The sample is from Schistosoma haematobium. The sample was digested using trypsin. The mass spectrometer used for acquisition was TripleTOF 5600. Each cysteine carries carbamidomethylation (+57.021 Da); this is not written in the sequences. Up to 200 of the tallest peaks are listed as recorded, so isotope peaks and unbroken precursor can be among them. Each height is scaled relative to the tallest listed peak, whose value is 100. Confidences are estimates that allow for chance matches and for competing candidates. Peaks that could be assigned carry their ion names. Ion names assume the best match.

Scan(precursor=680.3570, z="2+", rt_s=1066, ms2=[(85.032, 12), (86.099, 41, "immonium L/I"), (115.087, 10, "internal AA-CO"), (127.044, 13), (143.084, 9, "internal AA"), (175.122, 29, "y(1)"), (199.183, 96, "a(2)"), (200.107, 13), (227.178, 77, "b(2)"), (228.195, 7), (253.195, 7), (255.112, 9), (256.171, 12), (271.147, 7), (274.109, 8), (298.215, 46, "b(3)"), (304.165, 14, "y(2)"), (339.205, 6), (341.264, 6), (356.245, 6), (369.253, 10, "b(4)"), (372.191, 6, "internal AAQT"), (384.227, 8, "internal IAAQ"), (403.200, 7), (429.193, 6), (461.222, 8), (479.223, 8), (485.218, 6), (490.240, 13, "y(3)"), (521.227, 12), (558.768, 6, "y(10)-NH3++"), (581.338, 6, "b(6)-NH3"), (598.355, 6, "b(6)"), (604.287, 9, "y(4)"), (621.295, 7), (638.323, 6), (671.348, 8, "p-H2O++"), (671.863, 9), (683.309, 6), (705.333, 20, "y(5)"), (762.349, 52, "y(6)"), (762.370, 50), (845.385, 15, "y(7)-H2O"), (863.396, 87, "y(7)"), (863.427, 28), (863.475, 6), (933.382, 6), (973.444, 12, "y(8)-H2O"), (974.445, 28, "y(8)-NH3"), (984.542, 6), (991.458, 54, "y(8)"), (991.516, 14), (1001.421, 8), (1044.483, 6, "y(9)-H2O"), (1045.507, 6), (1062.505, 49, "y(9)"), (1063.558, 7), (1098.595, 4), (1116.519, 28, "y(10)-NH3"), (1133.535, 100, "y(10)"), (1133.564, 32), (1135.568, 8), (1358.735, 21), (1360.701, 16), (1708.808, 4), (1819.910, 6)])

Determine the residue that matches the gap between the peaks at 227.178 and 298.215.
Between the peaks lies a gap of 71.037, matching alanine (A), for which the residue mass is 71.037.

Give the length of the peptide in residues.
Residue count: 12.

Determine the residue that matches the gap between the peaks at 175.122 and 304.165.
Taking the difference yields 129.043, in agreement with glutamate (E), residue mass 129.043.

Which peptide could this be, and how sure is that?
#1 LIAAQTGTNWER 99%